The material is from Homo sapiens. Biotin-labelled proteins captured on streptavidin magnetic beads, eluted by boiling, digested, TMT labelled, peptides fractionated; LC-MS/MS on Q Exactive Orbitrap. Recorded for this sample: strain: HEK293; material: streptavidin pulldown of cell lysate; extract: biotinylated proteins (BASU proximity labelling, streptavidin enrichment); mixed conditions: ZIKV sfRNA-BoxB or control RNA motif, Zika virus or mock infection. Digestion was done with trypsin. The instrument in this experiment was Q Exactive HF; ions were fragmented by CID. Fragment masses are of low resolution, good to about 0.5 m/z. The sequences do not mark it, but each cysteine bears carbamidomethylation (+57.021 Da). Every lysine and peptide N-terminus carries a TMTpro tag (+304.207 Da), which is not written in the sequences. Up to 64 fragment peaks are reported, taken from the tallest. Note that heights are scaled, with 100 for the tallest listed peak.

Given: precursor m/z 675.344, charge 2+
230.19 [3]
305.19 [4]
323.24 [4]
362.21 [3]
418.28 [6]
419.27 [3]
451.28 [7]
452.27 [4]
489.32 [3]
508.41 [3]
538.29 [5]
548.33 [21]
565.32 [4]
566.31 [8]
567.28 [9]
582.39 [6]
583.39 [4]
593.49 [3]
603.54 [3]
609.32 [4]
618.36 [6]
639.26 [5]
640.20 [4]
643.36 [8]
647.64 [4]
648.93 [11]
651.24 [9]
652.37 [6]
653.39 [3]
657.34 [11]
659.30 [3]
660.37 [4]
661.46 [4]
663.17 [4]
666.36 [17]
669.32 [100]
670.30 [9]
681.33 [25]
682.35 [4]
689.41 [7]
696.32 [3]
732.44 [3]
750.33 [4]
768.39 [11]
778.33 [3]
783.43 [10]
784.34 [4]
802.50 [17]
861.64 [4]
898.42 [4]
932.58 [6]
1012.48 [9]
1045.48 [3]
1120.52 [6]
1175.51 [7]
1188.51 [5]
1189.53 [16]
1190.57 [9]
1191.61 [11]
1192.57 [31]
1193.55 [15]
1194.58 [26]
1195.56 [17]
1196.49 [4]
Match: GGFDSPFYR 99%
Elemental formula: C57[13C]7H89N13[15N]2O17 | Bonds covered: 7 of 8 | Protein match: Hamartin (TSC1, Q92574) | Protein positions: 501-509 | Taxon: Homo sapiens | Observed mass: 1348.673 Da | Residues the ladder does not order: P6-F7
Assignments:
362.21 b1
419.27 b2
538.29 a3
548.33 b3-H2O
565.32 y4-NH3
566.31 b3
582.39 y4
651.24 y5-H2O
666.36 parent-H2O 2+
669.32 y5
670.30 y5 M+1
681.33 b4
682.35 b4 M+1
750.33 b5-H2O
768.39 b5
1012.48 b7
1175.51 b8